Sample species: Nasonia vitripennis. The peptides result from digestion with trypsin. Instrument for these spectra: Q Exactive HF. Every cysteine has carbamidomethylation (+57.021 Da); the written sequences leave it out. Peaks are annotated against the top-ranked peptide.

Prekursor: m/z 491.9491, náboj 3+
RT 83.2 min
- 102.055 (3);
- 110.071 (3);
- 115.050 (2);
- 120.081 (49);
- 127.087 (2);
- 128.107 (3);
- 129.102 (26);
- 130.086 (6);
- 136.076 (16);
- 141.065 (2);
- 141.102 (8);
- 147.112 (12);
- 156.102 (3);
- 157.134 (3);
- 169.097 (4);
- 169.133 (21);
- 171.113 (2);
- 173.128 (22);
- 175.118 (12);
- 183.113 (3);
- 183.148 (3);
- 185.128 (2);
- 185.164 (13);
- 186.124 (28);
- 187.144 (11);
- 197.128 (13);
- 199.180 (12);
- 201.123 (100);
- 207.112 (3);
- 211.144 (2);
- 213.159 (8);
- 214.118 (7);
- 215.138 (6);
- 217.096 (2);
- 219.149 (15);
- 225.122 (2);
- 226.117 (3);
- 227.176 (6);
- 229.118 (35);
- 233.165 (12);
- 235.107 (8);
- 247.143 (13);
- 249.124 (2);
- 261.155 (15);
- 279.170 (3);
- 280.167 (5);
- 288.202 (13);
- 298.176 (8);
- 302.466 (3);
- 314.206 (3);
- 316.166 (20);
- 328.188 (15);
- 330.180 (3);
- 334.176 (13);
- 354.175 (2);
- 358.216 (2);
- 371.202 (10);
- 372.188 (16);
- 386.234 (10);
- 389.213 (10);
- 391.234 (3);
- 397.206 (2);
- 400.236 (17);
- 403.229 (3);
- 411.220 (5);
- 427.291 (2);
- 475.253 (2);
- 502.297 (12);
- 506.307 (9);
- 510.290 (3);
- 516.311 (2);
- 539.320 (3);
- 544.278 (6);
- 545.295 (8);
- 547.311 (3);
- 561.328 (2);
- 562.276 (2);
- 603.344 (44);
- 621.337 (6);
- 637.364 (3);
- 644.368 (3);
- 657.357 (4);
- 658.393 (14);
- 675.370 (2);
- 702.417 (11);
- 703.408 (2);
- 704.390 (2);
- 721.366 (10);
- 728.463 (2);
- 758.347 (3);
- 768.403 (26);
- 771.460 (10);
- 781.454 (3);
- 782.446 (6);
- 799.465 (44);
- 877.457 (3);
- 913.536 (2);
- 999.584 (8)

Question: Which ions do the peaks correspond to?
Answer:
| m/z | ion |
|---|---|
| 147.112 | y1 +K |
| 261.155 | y2 +N |
| 389.213 | y3 +Q |
| 502.297 | y4 +I |
| 603.344 | y5 +T |
| 702.417 | y6 +V |
| 799.465 | y7 +P |
| 400.236 | y7++ |
| 999.584 | y9 +SL |
| 229.118 | b2 +DI |
| 328.188 | b3 +V |
| 475.253 | b4 +F |
| 675.370 | b6 +SL |
| 129.102 | y1-H2O |
| 130.086 | y1-NH3 |
| 371.202 | y3-H2O |
| 372.188 | y3-NH3 |
| 781.454 | y7-H2O |
| 782.446 | y7-NH3 |
| 391.234 | y7-H2O++ |
| 544.278 | b5-H2O |
| 657.357 | b6-H2O |
| 201.123 | a2 |
| 169.133 | int PV-CO |
| 183.148 | int LP-CO |
| 185.164 | int IV-CO |
| 187.144 | int TI-CO |
| 197.128 | int PV |
| 207.112 | int FS-CO |
| 211.144 | int LP |
| 213.159 | int IV |
| 215.138 | int TI |
| 217.096 | int FS-H2O |
| 219.149 | int VF-CO |
| 235.107 | int FS |
| 247.143 | int VF |
| 280.167 | int SLP-H2O |
| 298.176 | int SLP |
| 314.206 | int VTI |
| 316.166 | int VFS-H2O |
| 334.176 | int VFS |
| 539.320 | int PVTIQ |
| 120.081 | imm(F) |

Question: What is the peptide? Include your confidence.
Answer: DIVFSLPVTIQNK
Posterior probability: 0.99